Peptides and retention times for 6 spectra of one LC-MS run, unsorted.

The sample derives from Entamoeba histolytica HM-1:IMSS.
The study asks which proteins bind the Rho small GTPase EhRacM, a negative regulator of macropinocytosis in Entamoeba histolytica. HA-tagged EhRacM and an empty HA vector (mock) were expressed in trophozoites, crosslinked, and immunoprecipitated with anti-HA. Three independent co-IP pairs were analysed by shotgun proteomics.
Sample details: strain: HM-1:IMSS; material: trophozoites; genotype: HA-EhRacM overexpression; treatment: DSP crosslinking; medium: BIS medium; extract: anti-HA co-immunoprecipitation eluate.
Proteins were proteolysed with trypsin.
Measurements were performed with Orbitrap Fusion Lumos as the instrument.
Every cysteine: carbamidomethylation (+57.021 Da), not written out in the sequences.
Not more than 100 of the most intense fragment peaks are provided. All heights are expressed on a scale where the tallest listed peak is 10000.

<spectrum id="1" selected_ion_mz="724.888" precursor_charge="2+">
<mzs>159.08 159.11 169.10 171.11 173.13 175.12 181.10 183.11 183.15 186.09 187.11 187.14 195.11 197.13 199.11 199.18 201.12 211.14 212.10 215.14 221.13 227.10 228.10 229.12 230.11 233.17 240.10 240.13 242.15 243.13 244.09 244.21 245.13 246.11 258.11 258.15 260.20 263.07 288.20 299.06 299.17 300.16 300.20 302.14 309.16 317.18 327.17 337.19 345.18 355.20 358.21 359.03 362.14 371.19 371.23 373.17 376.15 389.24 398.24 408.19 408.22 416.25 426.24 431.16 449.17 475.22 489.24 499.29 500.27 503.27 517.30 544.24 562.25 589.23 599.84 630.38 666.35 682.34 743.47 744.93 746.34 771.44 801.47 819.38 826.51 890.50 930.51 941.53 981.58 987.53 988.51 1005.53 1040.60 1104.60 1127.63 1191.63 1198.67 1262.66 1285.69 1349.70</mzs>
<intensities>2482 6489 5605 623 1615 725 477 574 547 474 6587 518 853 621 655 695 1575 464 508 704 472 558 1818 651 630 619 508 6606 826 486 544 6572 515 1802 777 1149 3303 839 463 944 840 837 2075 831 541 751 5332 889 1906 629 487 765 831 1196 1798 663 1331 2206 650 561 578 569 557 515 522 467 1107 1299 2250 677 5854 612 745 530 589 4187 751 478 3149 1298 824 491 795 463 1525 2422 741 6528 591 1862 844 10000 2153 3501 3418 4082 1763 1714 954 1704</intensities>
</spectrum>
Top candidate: VSASVDM(ox)LIQELK (secure)
Ion assignments: 159.08 int SA; 159.11 a2; 169.10 b2-H2O; 187.11 b2; 215.14 int EL-CO; 228.10 int SAS-H2O; 230.11 int QE-CO; 240.10 int QE-H2O; 240.13 b3-H2O; 242.15 int IQ; 243.13 int EL; 246.11 int SAS; 258.11 int QE; 258.15 b3; 260.20 y2; 263.07 int DM(ox); 302.14 int SVD; 317.18 a4; 327.17 b4-H2O; 345.18 b4; 362.14 int VDM(ox); 371.19 int IQE; 371.23 y3-H2O; 373.17 int ASVD; 376.15 int DM(ox)L; 389.24 y3; 426.24 b5-H2O; 449.17 int SVDM(ox); 475.22 int VDM(ox)L; 489.24 int DM(ox)LI; 499.29 y4-H2O; 500.27 y4-NH3; 503.27 y8²⁺; 517.30 y4; 630.38 y5; 666.35 y12-H2O²⁺; 743.47 y6; 826.51 y7-CH4SO; 890.50 y7; 941.53 y8-CH4SO; 988.51 y8-NH3; 1005.53 y8; 1040.60 y9-CH4SO; 1104.60 y9; 1127.63 y10-CH4SO; 1191.63 y10; 1198.67 y11-CH4SO; 1262.66 y11; 1285.69 y12-CH4SO; 1349.70 y12
RT: 75.5 min

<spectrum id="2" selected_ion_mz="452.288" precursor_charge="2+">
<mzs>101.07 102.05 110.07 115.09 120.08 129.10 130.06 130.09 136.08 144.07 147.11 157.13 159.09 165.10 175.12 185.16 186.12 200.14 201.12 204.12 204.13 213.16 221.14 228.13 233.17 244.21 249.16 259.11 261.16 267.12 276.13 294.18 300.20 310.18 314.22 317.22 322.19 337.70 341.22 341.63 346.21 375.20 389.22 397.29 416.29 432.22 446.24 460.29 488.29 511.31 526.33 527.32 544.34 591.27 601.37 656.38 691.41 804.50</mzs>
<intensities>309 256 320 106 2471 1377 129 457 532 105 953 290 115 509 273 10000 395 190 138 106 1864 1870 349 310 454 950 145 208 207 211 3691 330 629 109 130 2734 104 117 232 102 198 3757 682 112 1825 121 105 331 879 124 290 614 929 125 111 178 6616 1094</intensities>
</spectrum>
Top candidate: VIFQVIGK (secure)
Ion assignments: 101.07 imm Q; 120.08 imm F; 129.10 y1-H2O; 130.09 y1-NH3; 147.11 y1; 185.16 a2; 186.12 y2-H2O; 200.14 int QV-CO; 204.13 y2; 213.16 b2; 228.13 int QV; 233.17 int IF-CO; 261.16 int IF; 276.13 int FQ; 317.22 y3; 337.70 y6-NH3²⁺; 341.22 int QVI; 346.21 y6²⁺; 375.20 int FQV; 389.22 int IFQ; 416.29 y4; 460.29 a4; 488.29 b4; 527.32 y5-NH3; 544.34 y5; 691.41 y6; 804.50 y7
RT: 60.4 min

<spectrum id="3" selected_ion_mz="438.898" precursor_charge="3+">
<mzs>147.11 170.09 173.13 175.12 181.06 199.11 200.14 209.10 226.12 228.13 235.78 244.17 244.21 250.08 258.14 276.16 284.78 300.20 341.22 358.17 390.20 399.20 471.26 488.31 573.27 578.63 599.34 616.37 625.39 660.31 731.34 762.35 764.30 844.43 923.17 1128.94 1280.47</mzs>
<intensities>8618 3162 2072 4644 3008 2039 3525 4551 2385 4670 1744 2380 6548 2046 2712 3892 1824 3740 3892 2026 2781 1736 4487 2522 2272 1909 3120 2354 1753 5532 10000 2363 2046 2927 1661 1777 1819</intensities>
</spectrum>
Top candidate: DKNILASSSHSR (secure)
Ion assignments: 175.12 y1; 226.12 b2-H2O; 341.22 int NIL; 358.17 b3; 399.20 y3; 471.26 b4; 573.27 y5; 660.31 y6; 731.34 y7; 844.43 y8
RT: 23.5 min

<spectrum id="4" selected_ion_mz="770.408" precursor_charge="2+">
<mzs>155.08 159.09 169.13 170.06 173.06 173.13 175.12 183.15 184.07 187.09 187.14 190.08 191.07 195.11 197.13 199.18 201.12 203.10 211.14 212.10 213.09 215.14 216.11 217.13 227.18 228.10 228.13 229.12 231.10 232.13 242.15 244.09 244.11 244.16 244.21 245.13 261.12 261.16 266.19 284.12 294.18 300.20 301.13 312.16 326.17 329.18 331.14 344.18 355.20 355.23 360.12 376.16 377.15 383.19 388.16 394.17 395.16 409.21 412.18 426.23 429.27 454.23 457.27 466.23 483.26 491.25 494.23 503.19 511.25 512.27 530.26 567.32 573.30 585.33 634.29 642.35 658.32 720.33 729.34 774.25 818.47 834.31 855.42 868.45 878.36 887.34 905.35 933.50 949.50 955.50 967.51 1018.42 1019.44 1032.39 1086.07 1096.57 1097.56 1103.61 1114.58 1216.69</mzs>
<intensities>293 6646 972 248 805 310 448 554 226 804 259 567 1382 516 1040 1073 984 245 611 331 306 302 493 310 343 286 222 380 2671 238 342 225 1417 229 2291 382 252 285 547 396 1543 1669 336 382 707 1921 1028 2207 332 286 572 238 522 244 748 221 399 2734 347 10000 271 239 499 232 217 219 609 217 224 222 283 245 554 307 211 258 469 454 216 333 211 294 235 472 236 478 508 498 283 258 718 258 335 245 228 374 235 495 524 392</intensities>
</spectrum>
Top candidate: TELIQGPEVFPPVN (secure)
Ion assignments: 203.10 a2; 213.09 b2-H2O; 231.10 b2; 232.13 y2; 284.12 int GPE; 294.18 int PPV; 312.16 y3-NH3; 326.17 b3-H2O; 329.18 y3; 344.18 b3; 355.23 int LIQ; 383.19 int GPEV; 409.21 y4-NH3; 412.18 int QGPE; 426.23 y4; 429.27 a4; 457.27 b4; 567.32 b5-H2O; 573.30 y5; 585.33 b5; 642.35 b6; 868.45 b8; 949.50 b9-H2O; 967.51 b9; 1096.57 b10-H2O; 1097.56 b10-NH3; 1114.58 b10
RT: 75.7 min

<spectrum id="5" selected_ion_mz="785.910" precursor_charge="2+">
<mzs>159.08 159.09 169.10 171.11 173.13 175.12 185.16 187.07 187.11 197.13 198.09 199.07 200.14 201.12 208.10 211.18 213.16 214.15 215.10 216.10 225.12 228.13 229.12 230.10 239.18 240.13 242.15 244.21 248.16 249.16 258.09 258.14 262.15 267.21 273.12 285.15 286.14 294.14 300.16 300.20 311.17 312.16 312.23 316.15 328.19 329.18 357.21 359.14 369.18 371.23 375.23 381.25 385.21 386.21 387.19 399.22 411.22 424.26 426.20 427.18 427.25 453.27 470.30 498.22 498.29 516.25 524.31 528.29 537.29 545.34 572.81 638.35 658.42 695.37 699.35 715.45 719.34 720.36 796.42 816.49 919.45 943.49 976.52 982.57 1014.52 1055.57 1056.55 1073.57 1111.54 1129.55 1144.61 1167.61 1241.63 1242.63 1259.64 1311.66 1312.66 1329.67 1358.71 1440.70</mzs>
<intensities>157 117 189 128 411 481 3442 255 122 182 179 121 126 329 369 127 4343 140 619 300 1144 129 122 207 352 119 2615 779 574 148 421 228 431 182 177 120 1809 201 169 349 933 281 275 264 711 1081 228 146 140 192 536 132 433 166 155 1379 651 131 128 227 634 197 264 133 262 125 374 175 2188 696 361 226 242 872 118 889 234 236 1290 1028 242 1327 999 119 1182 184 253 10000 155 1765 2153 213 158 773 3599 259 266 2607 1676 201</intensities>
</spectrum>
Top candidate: LQSLDAFTGNLYTK (secure)
Ion assignments: 214.15 a2; 225.12 b2-NH3; 242.15 b2; 248.16 y2; 273.12 int TGN; 285.15 int GNL; 300.16 int LDA; 311.17 b3-H2O; 312.16 b3-NH3; 316.15 int SLD; 329.18 b3; 386.21 int TGNL; 387.19 int SLDA; 411.22 y3; 424.26 b4-H2O; 524.31 y4; 638.35 y5; 695.37 y6; 720.36 y13-H2O²⁺; 796.42 y7; 943.49 y8; 1014.52 y9; 1111.54 y10-H2O; 1129.55 y10; 1242.63 y11; 1311.66 y12-H2O; 1312.66 y12-H2O+i; 1329.67 y12; 1440.70 y13-NH3
Probably mixed in: VLVDAPCTGLGIISR, charge 2, m/z 785.94; its peaks: 175.12 y1; 213.16 b2; 262.15 y2; 312.23 b3; 375.23 y3; 427.25 b4; 498.29 b5; 545.34 y5; 658.42 y6; 715.45 y7; 816.49 y8; 976.52 y9; 1073.57 y10; 1144.61 y11; 1259.64 y12; 1358.71 y13
RT: 68.5 min

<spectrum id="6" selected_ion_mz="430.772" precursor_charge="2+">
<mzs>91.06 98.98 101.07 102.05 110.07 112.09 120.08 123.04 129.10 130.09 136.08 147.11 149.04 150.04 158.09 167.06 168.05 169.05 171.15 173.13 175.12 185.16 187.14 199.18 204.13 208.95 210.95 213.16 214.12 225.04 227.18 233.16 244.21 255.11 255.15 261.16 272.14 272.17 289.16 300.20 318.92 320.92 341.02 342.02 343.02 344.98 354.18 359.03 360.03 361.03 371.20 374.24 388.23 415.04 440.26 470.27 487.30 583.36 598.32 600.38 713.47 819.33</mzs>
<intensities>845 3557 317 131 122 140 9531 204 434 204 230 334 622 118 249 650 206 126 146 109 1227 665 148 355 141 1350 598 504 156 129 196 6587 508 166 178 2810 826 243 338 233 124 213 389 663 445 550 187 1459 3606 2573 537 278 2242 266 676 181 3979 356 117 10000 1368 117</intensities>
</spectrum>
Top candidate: FLLVVNR (secure)
Ion assignments: 112.09 imm R-NH3; 120.08 imm F; 158.09 y1-NH3; 175.12 y1; 185.16 int LV-CO; 199.18 int LL-CO; 213.16 int LV; 214.12 int VN; 227.18 int LL; 233.16 a2; 261.16 b2; 272.14 y2-NH3; 289.16 y2; 371.20 y3-NH3; 374.24 b3; 388.23 y3; 470.27 y4-NH3; 487.30 y4; 583.36 y5-NH3; 600.38 y5; 713.47 y6
RT: 60.5 min